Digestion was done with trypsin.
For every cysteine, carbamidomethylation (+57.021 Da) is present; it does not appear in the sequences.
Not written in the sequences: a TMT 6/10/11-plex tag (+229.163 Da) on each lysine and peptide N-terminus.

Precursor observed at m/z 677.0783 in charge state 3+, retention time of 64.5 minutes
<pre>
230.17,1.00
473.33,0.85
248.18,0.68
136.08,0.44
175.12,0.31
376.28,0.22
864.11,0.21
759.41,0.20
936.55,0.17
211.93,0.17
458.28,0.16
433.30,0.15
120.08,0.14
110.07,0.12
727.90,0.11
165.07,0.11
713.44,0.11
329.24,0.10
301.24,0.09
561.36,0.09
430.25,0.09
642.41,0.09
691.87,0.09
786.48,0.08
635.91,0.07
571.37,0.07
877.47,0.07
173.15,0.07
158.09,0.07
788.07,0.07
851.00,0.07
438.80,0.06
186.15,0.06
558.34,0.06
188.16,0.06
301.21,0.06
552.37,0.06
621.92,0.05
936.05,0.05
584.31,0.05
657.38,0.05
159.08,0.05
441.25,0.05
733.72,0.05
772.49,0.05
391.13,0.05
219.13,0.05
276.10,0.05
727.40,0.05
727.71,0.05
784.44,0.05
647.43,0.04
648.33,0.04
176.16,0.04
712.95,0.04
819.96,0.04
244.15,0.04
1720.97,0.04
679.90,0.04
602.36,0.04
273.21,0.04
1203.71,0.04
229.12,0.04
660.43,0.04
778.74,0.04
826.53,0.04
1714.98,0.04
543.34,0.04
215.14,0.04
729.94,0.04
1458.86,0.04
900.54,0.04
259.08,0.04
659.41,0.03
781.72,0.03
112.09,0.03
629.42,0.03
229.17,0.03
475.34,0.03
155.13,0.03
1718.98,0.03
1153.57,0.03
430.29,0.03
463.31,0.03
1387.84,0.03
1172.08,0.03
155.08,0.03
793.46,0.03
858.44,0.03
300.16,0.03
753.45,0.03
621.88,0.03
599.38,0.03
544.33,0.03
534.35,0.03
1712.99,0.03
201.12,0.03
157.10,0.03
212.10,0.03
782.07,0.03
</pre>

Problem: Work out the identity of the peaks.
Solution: 230.17 tag ion, 175.12 y1, 759.41 y7, 458.28 b2, 120.08 F immonium, 713.44 b5, 329.24 b1, 301.24 a1, 642.41 b4, 786.48 b11++, 635.91 b8++, 571.37 b3, 158.09 y1-NH3, 851.00 y14++, 441.25 y4-NH3, 712.95 b10++, 602.36 y9++, 1203.71 y9, 826.53 b6, 729.94 y12++, 1458.86 y12, 659.41 internal KPGF, 112.09 R-NH3 immonium, 629.42 internal AISK, 430.29 a2, 599.38 internal SKPG

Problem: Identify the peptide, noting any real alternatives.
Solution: {"VEIAAISKPGFPSVR": 0.99}

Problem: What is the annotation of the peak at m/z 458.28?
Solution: m/z 458.28 is identified as b2, representing the first 2 residues (VE), charge 1+.

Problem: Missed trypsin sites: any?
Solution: Zero missed sites.